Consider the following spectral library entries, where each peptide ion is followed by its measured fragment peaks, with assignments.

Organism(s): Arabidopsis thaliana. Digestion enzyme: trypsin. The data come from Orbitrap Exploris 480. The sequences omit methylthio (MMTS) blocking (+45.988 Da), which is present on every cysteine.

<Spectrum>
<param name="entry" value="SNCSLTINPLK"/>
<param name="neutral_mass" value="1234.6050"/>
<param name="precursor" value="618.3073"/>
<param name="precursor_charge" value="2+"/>
<masses>103.043 113.060 115.050 122.009 125.060 131.071 133.086 136.075 141.077 147.092 151.097 155.077 157.064 159.107 163.097 167.045 175.100 177.112 183.147 185.068 187.091 189.087 191.092 195.122 199.097 202.082 204.139 207.123 211.142 215.127 217.091 221.081 231.087 235.117 239.155 243.122 257.162 259.137 260.192 275.112 287.149 319.140 323.112 325.191 340.130 345.118 351.079 357.249 393.091 420.100 444.654 454.266 471.293 515.316 553.716 584.375 601.303 685.424 798.507 885.541 1034.540 1216.545 1234.599 1337.624</masses>
<heights>778 79 168 80 65 300 999 157 67 423 57 213 312 560 81 108 233 246 151 264 244 68 158 64 73 917 67 60 154 134 135 397 83 62 105 75 316 148 86 70 74 70 137 65 81 60 92 723 90 81 68 138 421 62 76 201 92 670 434 464 442 137 287 79</heights>
<annotation>"" "" "" "" "" "" "" "" "" "" "" "" "" "" "" "" "" "" "" "" "" "" "" "" "" "b2" "" "" "" "" "" "" "" "" "" "" "" "" "" "" "" "" "" "" "" "" "b3" "y3" "" "b4-18" "" "y4-17" "y4" "" "" "y5" "" "y6" "y7" "y8" "y9" "" "" ""</annotation>
</Spectrum>
Probability: 0.99

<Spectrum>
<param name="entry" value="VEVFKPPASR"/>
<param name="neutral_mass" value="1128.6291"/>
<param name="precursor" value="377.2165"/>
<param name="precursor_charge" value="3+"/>
<masses>120.081 129.102 133.087 136.076 147.113 162.092 175.119 181.895 187.145 201.123 229.119 264.151 272.174 276.173 328.194 371.241 430.240 477.244 527.293 551.860 622.341 655.386</masses>
<heights>121 787 60 124 156 112 128 60 119 360 199 91 79 140 66 106 156 70 999 69 85 65</heights>
<annotation>"imm(F)" "" "" "" "" "" "y1" "" "" "a2" "b2" "y5(2+)" "" "internal-FK" "y6(2+)" "" "y4" "" "y5" "" "" "y6"</annotation>
</Spectrum>
Probability: 0.99

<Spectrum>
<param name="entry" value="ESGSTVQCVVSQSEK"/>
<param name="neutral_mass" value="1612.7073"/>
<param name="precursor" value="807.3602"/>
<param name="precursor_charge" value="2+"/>
<masses>101.071 105.850 110.072 120.080 129.103 136.076 147.113 153.066 171.077 175.118 181.061 189.087 199.072 204.137 217.082 226.641 228.097 234.145 315.131 329.185 355.162 363.190 383.159 408.153 426.165 444.170 525.230 543.244 578.282 677.349 776.415 789.356 925.410 1036.453 1053.474 1152.552 1569.777</masses>
<heights>50 52 121 60 137 107 162 98 115 91 80 60 103 71 89 65 78 78 55 81 89 159 67 178 184 113 127 114 454 246 211 124 621 328 549 315 999</heights>
<annotation>"imm(Q)" "" "" "" "y1-18" "" "y1" "" "" "" "" "a2" "b2-18" "" "b2" "" "" "" "" "internal-TVQ" "" "y3" "" "" "" "b5-18" "" "b6-18" "y5" "y6" "y7" "" "y8" "b10" "y9" "y10" ""</annotation>
</Spectrum>
Probability: 0.99

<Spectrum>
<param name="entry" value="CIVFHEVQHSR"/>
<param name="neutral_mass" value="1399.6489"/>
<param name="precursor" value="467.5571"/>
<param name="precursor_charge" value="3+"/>
<masses>101.071 104.053 110.071 115.087 122.010 129.102 136.076 140.108 147.113 159.095 166.081 173.129 175.119 185.165 187.103 190.073 201.123 207.119 213.160 219.149 223.129 235.093 239.115 239.154 247.145 257.140 263.088 267.109 275.174 285.135 291.184 299.154 316.179 369.193 382.182 384.204 399.212 404.218 431.818 437.717 438.215 449.827 482.291 494.236 510.289 513.244 517.299 527.267 581.358 609.357 626.336 692.349 755.378 793.396 825.477 892.439 892.443 916.496 933.472 1022.494 1039.504 1138.572 1208.666 1236.664</masses>
<heights>47 69 578 32 86 124 75 78 82 23 245 43 128 84 370 46 38 28 42 64 56 944 34 514 29 73 138 119 46 188 66 120 150 31 33 94 147 36 131 58 80 240 251 62 180 58 69 185 116 160 399 302 654 456 310 938 250 87 999 66 335 274 243 189</heights>
<annotation>"imm(Q)" "" "imm(H)" "" "a1" "" "" "" "" "" "" "" "y1" "internal-IV-28" "" "" "" "" "internal-IV" "internal-VF-28" "" "a2" "internal-HE-28" "" "internal-VF" "internal-FH-28" "b2" "internal-HE" "" "internal-FH" "" "" "" "y6-18(2+)" "y3-17" "internal-VFH" "y3" "" "" "y7-18(2+)" "y7-17(2+)" "" "" "internal-HEVQ" "" "internal-VFHE" "" "y4" "" "" "y5" "" "y6" "" "" "y7" "" "" "" "" "y8" "y9" "" ""</annotation>
</Spectrum>
Probability: 0.99